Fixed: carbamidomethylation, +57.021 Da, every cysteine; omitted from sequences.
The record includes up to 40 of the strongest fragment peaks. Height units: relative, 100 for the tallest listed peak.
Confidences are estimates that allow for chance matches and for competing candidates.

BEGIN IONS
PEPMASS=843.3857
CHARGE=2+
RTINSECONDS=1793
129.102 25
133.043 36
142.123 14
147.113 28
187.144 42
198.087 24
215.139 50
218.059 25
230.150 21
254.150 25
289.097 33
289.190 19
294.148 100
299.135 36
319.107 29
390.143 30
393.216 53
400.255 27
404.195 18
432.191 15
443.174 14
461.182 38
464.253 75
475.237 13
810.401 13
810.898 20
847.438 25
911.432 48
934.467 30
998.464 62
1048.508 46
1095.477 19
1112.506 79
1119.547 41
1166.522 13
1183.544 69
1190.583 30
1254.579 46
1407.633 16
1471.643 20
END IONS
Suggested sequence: ITGCAANSGM[+31.9898]NIAVM[+15.9949]K 0.85
Theoretical neutral mass: 1684.7583 Da | Error: -0.8 ppm | Explained intensity: 86% | Bond coverage: 10 of 15 | Species: Dicentrarchus labrax | Precursor neutral mass: 1684.757 Da | Order taken from the database: I1-T2, G3-C4, G9-I12
Matched peaks: [(129.102, "y1-H2O"), (133.043, "imm. C(cam)"), (147.113, "y1"), (187.144, "a2"), (215.139, "b2"), (218.059, "int(GC)"), (230.150, "y2-CH4SO"), (254.150, "b3-H2O"), (289.097, "int(GCA)"), (294.148, "y2"), (319.107, "int(TGC)"), (390.143, "int(TGCA)"), (393.216, "y3"), (400.255, "y4-CH4SO"), (404.195, "a4"), (432.191, "b4"), (464.253, "y4"), (847.438, "y8-CH4SO"), (911.432, "y8"), (934.467, "y9-CH4SO"), (998.464, "y9"), (1048.508, "y10-CH4SO"), (1095.477, "y10-NH3"), (1112.506, "y10"), (1119.547, "y11-CH4SO"), (1166.522, "y11-NH3"), (1183.544, "y11"), (1190.583, "y12-CH4SO"), (1254.579, "y12"), (1407.633, "y14-CH4SO"), (1471.643, "y14")]

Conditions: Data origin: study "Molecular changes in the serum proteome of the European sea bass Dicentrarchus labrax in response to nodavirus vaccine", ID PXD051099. Taxonomy: Dicentrarchus labrax. Sample conditions: material: blood serum. Proteins were cut into peptides with trypsin. Which instrument? Orbitrap Exploris 480.